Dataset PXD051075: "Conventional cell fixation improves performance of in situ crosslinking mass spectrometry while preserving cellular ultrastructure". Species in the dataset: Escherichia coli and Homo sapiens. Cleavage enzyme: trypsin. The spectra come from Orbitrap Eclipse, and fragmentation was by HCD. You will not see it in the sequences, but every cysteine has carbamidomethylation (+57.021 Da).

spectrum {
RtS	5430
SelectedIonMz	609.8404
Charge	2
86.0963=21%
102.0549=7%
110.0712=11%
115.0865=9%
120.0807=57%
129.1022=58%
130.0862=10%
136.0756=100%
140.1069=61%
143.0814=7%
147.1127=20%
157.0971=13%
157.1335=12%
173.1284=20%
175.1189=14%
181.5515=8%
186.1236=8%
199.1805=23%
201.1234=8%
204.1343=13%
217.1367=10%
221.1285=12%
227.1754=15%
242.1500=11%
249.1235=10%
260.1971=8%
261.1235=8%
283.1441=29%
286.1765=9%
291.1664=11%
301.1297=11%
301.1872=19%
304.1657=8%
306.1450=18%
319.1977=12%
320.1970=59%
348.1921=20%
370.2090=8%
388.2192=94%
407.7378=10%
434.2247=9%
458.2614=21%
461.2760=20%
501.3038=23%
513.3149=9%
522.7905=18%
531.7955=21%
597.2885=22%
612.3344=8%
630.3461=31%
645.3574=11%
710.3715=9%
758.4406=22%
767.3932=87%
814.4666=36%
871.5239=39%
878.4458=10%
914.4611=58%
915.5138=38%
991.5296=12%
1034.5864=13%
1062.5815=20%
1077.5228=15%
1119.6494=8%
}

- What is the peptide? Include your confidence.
  1) GVFTK[Propionyl]ELPSGK 90%

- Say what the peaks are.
  147.1127	y1
204.1343	y2
291.1664	y3
388.2192	y4
501.3038	y5
630.3461	y6
814.4666	y7
407.7378	y7++
915.5138	y8
458.2614	y8++
1062.5815	y9
531.7955	y9++
157.0971	b2
304.1657	b3
130.0862	y1-NH3
186.1236	y2-H2O
370.2090	y4-H2O
242.1500	y5-H2O++
612.3344	y6-H2O
522.7905	y9-H2O++
129.1022	a2
348.1921	internal VFT
86.0963	imm(L/I)
102.0549	imm(E)
120.0807	imm(F)

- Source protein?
  Peroxiredoxin-6 (PRDX6, P30041, Homo sapiens), residues 205 to 215.

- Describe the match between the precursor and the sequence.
  Calculated m/z 609.8401 implies an error of +0.5 ppm.

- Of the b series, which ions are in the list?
  b2 and b3.